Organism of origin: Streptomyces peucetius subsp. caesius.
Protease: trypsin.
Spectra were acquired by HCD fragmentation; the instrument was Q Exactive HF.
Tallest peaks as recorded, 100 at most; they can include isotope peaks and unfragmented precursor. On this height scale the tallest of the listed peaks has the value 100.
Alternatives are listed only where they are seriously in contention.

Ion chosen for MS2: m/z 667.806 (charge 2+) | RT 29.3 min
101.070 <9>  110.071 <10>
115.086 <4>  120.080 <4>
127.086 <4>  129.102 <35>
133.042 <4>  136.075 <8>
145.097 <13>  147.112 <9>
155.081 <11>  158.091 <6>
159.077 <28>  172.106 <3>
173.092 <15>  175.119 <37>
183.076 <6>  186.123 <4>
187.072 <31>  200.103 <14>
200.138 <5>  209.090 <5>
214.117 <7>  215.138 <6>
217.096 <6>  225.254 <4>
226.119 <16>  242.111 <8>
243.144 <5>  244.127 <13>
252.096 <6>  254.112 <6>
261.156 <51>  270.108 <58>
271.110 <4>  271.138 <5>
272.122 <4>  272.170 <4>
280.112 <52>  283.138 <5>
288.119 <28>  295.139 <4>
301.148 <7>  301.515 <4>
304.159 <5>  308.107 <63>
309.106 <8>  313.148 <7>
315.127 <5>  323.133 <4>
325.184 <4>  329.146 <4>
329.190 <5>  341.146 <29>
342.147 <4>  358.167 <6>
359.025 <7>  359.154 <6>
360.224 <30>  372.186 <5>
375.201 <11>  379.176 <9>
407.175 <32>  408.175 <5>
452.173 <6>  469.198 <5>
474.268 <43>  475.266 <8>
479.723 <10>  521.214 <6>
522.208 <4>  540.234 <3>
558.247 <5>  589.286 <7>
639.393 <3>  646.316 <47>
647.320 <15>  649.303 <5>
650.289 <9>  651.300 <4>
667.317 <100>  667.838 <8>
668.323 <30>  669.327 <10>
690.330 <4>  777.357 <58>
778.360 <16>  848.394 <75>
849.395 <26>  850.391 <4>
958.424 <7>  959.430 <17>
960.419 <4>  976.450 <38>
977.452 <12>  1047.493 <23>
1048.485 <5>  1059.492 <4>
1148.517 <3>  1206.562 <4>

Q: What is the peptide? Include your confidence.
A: DATAQAMGDVAER
Assignment confidence: 99%
Competing matches: -

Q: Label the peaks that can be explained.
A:
* 175.119 = y1
* 304.159 = y2
* 375.201 = y3
* 474.268 = y4
* 589.286 = y5
* 646.316 = y6
* 777.357 = y7
* 848.394 = y8
* 976.450 = y9
* 1047.493 = y10
* 1148.517 = y11
* 187.072 = b2
* 288.119 = b3
* 359.154 = b4
* 558.247 = b6
* 960.419 = b10
* 158.091 = y1-NH3
* 358.167 = y3-NH3
* 958.424 = y9-H2O
* 959.430 = y9-NH3
* 479.723 = y9-H2O++
* 270.108 = b3-H2O
* 341.146 = b4-H2O
* 469.198 = b5-H2O
* 540.234 = b6-H2O
* 159.077 = a2
* 145.097 = internal AT-CO
* 155.081 = internal AT-H2O
* 172.106 = internal AQ-CO
* 173.092 = internal AT
* 200.103 = internal AQ
* 226.119 = internal ATA-H2O
* 244.127 = internal ATA
* 271.138 = internal AQA
* 272.122 = internal GDV
* 283.138 = internal TAQ-H2O
* 301.148 = internal TAQ
* 372.186 = internal ATAQ
* 101.070 = imm Q
* 271.110 = b3-H2O isotope
* 342.147 = b4-H2O isotope
* 647.320 = y6 isotope
* 778.360 = y7 isotope
* 849.395 = y8 isotope
* 850.391 = y8 2nd isotope
* 977.452 = y9 isotope

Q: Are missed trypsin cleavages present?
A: It has none.